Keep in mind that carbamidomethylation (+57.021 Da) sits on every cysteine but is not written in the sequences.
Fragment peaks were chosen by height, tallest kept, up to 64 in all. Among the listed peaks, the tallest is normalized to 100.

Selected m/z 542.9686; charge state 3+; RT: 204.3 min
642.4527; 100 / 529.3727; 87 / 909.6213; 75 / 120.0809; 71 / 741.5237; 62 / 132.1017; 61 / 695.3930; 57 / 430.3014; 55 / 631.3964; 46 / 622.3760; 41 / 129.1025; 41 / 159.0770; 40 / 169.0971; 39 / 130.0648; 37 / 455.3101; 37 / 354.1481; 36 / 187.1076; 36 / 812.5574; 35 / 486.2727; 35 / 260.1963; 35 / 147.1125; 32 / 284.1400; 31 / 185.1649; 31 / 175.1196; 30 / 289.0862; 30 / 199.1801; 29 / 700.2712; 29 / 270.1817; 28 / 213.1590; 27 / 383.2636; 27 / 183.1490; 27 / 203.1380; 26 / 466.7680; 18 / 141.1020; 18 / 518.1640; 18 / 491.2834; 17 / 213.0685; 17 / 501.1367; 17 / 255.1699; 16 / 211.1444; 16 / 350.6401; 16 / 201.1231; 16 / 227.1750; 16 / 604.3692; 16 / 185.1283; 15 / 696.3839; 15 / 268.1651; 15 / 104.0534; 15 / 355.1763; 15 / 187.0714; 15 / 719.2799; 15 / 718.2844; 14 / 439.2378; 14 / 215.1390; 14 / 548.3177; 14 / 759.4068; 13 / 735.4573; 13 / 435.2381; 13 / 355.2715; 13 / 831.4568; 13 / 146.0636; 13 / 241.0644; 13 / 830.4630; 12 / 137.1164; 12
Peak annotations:
147.1125	y1
260.1963	y2
430.3014	y4
529.3727	y5
642.4527	y6
741.5237	y7
812.5574	y8
909.6213	y9
455.3101	y9²⁺
187.0714	b2
518.1640	b5
718.2844	b7
129.1025	y1-H2O
355.2715	y3-H2O
501.1367	b5-NH3
700.2712	b7-H2O
159.0770	a2
268.1651	int(PAV)
270.1817	int(IVG)
383.2636	int(AVIV)
Call: N[+0.9840]AGNCLSPAVIVGLLK [probable]
Modifications: deamidation on N1
Molecular formula: C71H123N19O22S
Calculated monoisotopic mass: 1625.8811 Da
Precursor error: +1.8 ppm
Explained intensity: 42%
Bonds covered: 10 of 15
Source protein: D-3-phosphoglycerate dehydrogenase (PHGDH, O43175)
Residues: 365-380
Species: Homo sapiens

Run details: The sample derives from Homo sapiens. Sample details: material: prostate tissue, FFPE radical prostatectomy; extract: whole cell protein extract, FASP digest; method: super-SILAC spike-in, SAX fractionation, Q Exactive. Digestion protease: trypsin. Dissociation method: HCD.